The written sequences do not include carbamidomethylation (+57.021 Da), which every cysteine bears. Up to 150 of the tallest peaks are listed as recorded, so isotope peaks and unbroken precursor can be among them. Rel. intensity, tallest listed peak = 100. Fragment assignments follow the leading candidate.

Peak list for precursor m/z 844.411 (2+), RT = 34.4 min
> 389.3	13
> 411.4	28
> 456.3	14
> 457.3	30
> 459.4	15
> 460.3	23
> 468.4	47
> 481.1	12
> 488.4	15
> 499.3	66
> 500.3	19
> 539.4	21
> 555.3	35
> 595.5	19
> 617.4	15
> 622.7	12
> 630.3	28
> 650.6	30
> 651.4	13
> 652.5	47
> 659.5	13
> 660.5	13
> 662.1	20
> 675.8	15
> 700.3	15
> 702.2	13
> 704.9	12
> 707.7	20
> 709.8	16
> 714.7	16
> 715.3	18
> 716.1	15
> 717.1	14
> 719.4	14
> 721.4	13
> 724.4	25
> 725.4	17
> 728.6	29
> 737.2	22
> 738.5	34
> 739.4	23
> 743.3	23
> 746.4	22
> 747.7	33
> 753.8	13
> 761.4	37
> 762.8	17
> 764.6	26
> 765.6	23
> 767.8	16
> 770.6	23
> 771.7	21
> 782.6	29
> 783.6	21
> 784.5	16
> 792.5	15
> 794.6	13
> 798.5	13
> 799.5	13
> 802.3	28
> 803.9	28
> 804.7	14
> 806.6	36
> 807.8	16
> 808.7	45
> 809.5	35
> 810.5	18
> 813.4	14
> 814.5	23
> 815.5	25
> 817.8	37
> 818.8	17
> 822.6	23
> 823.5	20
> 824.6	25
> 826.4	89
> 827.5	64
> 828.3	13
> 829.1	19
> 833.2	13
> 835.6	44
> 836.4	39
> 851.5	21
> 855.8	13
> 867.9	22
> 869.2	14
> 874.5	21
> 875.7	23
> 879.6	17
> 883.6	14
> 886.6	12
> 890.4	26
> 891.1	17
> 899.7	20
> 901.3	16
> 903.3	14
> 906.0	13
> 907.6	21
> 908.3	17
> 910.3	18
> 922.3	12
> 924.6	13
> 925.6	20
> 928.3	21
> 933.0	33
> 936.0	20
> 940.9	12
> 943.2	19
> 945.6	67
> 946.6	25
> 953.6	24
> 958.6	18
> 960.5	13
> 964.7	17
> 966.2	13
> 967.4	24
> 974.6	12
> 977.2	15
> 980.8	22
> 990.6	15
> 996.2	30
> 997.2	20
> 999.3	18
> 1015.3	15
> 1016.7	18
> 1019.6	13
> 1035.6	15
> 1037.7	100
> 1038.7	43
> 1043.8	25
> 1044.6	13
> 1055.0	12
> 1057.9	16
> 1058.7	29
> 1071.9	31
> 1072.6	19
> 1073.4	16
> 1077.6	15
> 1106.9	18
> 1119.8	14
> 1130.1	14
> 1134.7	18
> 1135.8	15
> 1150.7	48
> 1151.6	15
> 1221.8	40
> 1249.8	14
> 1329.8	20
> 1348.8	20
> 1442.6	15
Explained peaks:
- 488.4: y4+
- 617.4: y5+ +E
- 746.4: y6+ +E
- 874.5: y7+ +K
- 945.6: y8+ +A
- 1058.7: y9+ +I
- 499.3: b4+
- 630.3: b5+ +M
- 743.3: b6+ +I
- 814.5: b7+ +A
- 1329.8: b11+
- 1442.6: b12+ +L
- 835.6: precursor-H2O++
- 500.3: b4+ isotope
- 946.6: y8+ isotope
Peptide candidates:
  [Gln->pyro-Glu]-QEEEMIAKEEELVK: 99%
Modified residues: cyclisation to pyroglutamate on the N-terminus | Calculated monoisotopic mass: 1686.8022 Da | Bond coverage: 9 of 13 | Protein: Myosin-9 (MYH9, F6X485) | Position in protein: 864-877 | Organism: Equus caballus

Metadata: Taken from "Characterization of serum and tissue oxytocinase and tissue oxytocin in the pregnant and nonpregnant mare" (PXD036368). Sample: Equus caballus. Enzymatic digestion was performed using trypsin. The data come from Orbitrap Fusion. The fragment scans are low resolution (about ±0.5 m/z).